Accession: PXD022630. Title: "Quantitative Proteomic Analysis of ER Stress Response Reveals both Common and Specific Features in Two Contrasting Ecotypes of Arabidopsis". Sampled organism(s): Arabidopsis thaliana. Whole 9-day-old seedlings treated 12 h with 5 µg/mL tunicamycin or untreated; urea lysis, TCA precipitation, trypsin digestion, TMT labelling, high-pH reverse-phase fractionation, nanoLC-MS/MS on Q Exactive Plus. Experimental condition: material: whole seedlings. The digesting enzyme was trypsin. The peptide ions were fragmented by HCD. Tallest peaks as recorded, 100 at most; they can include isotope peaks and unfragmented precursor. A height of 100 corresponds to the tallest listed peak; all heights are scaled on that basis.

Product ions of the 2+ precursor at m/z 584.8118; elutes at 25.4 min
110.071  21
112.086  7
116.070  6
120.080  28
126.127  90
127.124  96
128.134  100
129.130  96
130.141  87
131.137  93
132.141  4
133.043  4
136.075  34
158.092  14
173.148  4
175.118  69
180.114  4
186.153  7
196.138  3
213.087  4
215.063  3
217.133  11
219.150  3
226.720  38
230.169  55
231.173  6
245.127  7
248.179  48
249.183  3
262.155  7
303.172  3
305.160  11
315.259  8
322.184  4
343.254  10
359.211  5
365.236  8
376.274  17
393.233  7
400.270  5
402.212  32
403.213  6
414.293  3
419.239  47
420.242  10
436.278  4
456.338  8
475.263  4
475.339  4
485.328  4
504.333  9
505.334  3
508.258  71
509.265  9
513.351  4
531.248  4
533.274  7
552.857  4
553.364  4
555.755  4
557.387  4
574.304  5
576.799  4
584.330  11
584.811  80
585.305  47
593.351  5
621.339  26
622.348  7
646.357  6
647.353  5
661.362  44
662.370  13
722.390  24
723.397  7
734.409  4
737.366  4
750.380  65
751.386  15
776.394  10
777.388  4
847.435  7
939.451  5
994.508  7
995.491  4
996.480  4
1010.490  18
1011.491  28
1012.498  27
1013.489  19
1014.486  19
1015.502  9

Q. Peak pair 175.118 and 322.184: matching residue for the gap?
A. The distance between the peaks is 147.066, which fits the residue mass of phenylalanine (F), 147.068.

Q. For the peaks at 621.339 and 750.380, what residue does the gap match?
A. Gap: 129.041 | Match: glutamate (E) | Residue mass: 129.043

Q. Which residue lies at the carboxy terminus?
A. Arginine, symbol R.

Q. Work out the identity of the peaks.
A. 175.118: y1, 322.184: y2, 419.239: y3, 661.362: y5, 776.394: y6, 393.233: b1, 508.258: b2, 621.339: b3, 750.380: b4, 847.435: b5, 994.508: b6, 158.092: y1-NH3, 305.160: y2-NH3, 402.212: y3-NH3, 531.248: y4-NH3, 365.236: a1, 593.351: a3, 722.390: a4, 584.811: precursor(2+), 217.133: int PF-CO, 245.127: int PF, 112.086: R-NH3 immonium, 120.080: F immonium, 136.075: Y immonium, 230.169: tag ion, 126.127: tag reporter, 127.124: tag reporter, 128.134: tag reporter, 129.130: tag reporter, 130.141: tag reporter, 131.137: tag reporter, 132.141: tag reporter 13C, 231.173: tag ion 13C, 403.213: y3-NH3 13C, 420.242: y3 13C, 509.265: b2 13C, 585.305: precursor(2+) 13C, 622.348: b3 13C, 662.370: y5 13C, 723.397: a4 13C, 751.386: b4 13C, 777.388: y6 13C

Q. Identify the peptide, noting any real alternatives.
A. [+229.1629]-YDLEPFR
Reliability: very high

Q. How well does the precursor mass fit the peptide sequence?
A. The calculated m/z comes out at 584.8136, for an error of -3.1 ppm.

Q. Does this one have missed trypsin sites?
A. None.

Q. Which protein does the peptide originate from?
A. mRNA guanylyltransferase (At3g09100, F4IYM6), residues 490 to 496 (other genes whose proteins hold it: 2).

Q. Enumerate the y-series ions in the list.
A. y1, y2, y3, y5 and y6.